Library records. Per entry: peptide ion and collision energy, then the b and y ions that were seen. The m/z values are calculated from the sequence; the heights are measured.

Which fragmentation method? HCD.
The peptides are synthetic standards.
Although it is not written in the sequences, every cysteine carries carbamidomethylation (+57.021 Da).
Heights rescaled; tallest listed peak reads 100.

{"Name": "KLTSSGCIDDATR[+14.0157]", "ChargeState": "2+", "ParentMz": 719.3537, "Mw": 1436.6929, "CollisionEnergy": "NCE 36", "productMz": [1196.521, 1095.474, 361.219, 476.246, 1008.441, 921.409, 1309.605, 189.135, 591.273, 242.186, 704.357, 864.388, 290.182, 343.234, 1077.488], "relInt": [100, 53, 40, 35, 34, 32, 32, 22, 19, 17, 14, 10, 3, 3, 3], "label": ["y11", "y10", "y3", "y4", "y9", "y8", "y12", "y1", "y5", "b2", "y6", "y7", "y2", "b3", "b10"]}

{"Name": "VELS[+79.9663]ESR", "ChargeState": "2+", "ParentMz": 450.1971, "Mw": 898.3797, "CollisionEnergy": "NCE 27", "productMz": [229.118, 671.276, 558.192, 175.119, 800.319, 342.202, 336.142], "relInt": [100, 67, 26, 21, 19, 6, 4], "label": ["b2", "y5", "y4", "y1", "y6", "b3", "y5^2+"]}

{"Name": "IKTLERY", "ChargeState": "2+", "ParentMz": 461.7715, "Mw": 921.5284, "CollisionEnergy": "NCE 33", "productMz": [681.357, 580.309, 405.229, 809.452, 242.186, 182.081, 467.225, 338.182, 371.235, 343.234], "relInt": [100, 16, 15, 14, 8, 5, 5, 4, 3, 2], "label": ["y5", "y4", "y6^2+", "y6", "b2", "y1", "y3", "y2", "b6^2+", "b3"]}

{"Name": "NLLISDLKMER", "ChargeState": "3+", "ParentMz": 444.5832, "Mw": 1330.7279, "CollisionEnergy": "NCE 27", "productMz": [552.808, 496.266, 439.724, 878.440, 338.694, 435.202, 228.134, 563.297, 341.218, 676.381, 791.408, 175.119, 396.208, 609.350, 991.524, 282.152, 304.162], "relInt": [100, 95, 70, 54, 41, 24, 22, 18, 12, 11, 10, 8, 8, 7, 4, 3, 3], "label": ["y9^2+", "y8^2+", "y7^2+", "y7", "y5^2+", "y3", "b2", "y4", "b3", "y5", "y6", "y1", "y6^2+", "y10^2+", "y8", "y4^2+", "y2"]}

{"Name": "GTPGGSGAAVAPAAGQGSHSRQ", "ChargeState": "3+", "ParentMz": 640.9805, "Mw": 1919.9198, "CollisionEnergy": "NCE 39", "productMz": [1095.529, 671.322, 856.402, 656.300, 927.439, 548.268, 998.476, 527.268, 390.210, 799.381, 585.263, 755.368, 1166.566, 464.223, 614.300, 826.405, 303.178, 428.705, 457.204, 147.076, 313.151, 256.129, 336.165, 264.138, 400.194, 499.742, 583.787, 370.172, 514.226, 307.654, 1265.635, 1336.672], "relInt": [100, 82, 80, 65, 60, 50, 41, 40, 37, 32, 26, 26, 24, 21, 21, 17, 14, 14, 12, 11, 10, 9, 9, 8, 7, 7, 7, 6, 5, 4, 4, 3], "label": ["y11", "y6", "y8", "b9", "y9", "y11^2+", "y10", "y4", "y3", "y7", "b8", "b10", "y12", "y9^2+", "y5", "b11", "y2", "y8^2+", "b6", "y1", "b4", "b3", "y6^2+", "y4^2+", "y7^2+", "y10^2+", "y12^2+", "b5", "b7", "y5^2+", "y13", "y14"]}

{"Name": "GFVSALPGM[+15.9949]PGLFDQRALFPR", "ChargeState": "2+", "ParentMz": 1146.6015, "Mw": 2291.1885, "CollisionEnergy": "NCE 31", "productMz": [887.521, 708.891, 272.172, 462.235, 575.319, 859.446, 304.166, 603.361, 876.428, 1011.019, 1416.775, 391.198, 532.324, 1405.682], "relInt": [100, 18, 14, 14, 14, 14, 9, 9, 9, 9, 9, 5, 5, 5], "label": ["y7", "y12^2+", "y2", "b5", "b6", "y15^2+", "b3", "y5", "b9", "b19^2+", "y12", "b4", "y4", "b14"]}

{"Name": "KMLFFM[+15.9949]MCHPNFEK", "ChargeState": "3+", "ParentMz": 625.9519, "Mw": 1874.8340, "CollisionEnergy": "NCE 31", "productMz": [634.320, 147.113, 752.315, 874.377, 678.780, 808.857, 931.409, 771.378, 605.246, 260.143, 276.155, 800.850, 1062.450, 727.316, 1209.485, 1356.553, 520.295, 317.663, 373.227, 423.224, 537.267, 667.364, 865.372, 531.728, 814.399], "relInt": [100, 58, 43, 43, 42, 42, 27, 25, 17, 15, 15, 15, 15, 12, 12, 12, 8, 7, 7, 7, 7, 7, 7, 5, 5], "label": ["y5", "y1", "y11^2+", "y13^2+", "y10^2+", "y12^2+", "y7", "y6", "y9^2+", "b2", "y2", "b12^2+", "y8", "b11^2+", "y9", "y10", "b4", "y5^2+", "b3", "y3", "y4", "b5", "b13^2+", "y8^2+", "b6"]}

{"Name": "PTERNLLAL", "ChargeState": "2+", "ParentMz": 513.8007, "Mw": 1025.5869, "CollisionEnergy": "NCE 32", "productMz": [356.193, 711.378, 824.462, 132.102, 895.500, 203.139, 929.541, 412.735, 598.294, 299.651, 828.494, 448.253, 199.108, 484.251, 699.451, 316.223], "relInt": [100, 92, 74, 41, 40, 39, 33, 26, 24, 17, 13, 11, 6, 5, 5, 2], "label": ["b6^2+", "b6", "b7", "y1", "b8", "y2", "y8", "b7^2+", "b5", "b5^2+", "y7", "b8^2+", "b2", "b4", "y6", "y3"]}

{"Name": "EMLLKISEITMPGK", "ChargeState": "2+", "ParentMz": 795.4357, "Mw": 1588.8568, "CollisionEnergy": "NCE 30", "productMz": [301.187, 374.174, 261.090, 975.518, 862.434, 1103.613, 147.113, 432.228, 728.438, 204.134, 487.258, 533.275, 552.310, 1216.697, 665.394, 1289.684, 1158.644, 608.852, 646.359, 730.914, 775.402, 615.353, 815.470, 944.512, 1057.596, 579.826, 1329.781, 488.263], "relInt": [100, 30, 25, 24, 20, 19, 12, 11, 11, 10, 7, 7, 7, 7, 6, 6, 5, 4, 4, 4, 4, 3, 3, 3, 3, 2, 2, 1], "label": ["y3", "b3", "b2", "y9", "y8", "y10", "y1", "y4", "b6", "y2", "b4", "y5", "y10^2+", "y11", "y12^2+", "b11", "b10", "y11^2+", "y6", "y13^2+", "y7", "b5", "b7", "b8", "b9", "b10^2+", "y12", "y9^2+"]}

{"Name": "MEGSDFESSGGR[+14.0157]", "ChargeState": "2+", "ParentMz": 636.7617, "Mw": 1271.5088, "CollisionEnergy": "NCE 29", "productMz": [1012.433, 261.090, 477.242, 753.353, 606.284, 868.380, 1141.476, 955.412, 318.112, 390.210, 520.171, 303.178, 571.241, 405.144, 667.239, 796.282, 189.135, 506.720], "relInt": [100, 37, 36, 36, 34, 26, 18, 15, 10, 10, 7, 6, 5, 4, 2, 2, 1, 1], "label": ["y10", "b2", "y5", "y7", "y6", "y8", "y11", "y9", "b3", "y4", "b5", "y3", "y11^2+", "b4", "b6", "b7", "y1", "y10^2+"]}

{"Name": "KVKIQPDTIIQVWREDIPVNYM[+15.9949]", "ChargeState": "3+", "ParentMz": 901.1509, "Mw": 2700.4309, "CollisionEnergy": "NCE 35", "productMz": [166.053, 329.117, 639.281, 1032.086, 975.544, 443.159, 597.408, 356.266, 228.171, 469.350, 1023.620, 1130.147, 1187.168, 512.313, 809.488, 682.419, 752.365, 910.536, 1080.612, 542.228, 568.856, 632.885, 1136.704, 1268.700, 455.771, 1152.535], "relInt": [100, 82, 52, 41, 36, 27, 24, 14, 13, 13, 8, 8, 8, 4, 4, 3, 3, 3, 3, 2, 2, 2, 2, 2, 1, 1], "label": ["y1", "y2", "y5", "b17^2+", "b16^2+", "y3", "b5", "b3", "b2", "b4", "b9", "b19^2+", "b20^2+", "b9^2+", "b7", "b12^2+", "y6", "b8", "b18^2+", "y4", "b10^2+", "b11^2+", "b10", "b21^2+", "b8^2+", "y9"]}

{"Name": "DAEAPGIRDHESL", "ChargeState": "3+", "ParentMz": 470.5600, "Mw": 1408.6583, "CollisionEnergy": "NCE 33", "productMz": [512.265, 187.071, 547.783, 219.134, 132.102, 316.114, 1023.522, 612.304, 926.469, 110.071, 463.738, 485.235, 348.177, 756.363], "relInt": [100, 52, 33, 17, 14, 13, 11, 10, 6, 5, 5, 5, 3, 3], "label": ["y9^2+", "b2", "y10^2+", "y2", "y1", "b3", "y9", "y11^2+", "y8", "imm H", "y8^2+", "y4", "y3", "y6"]}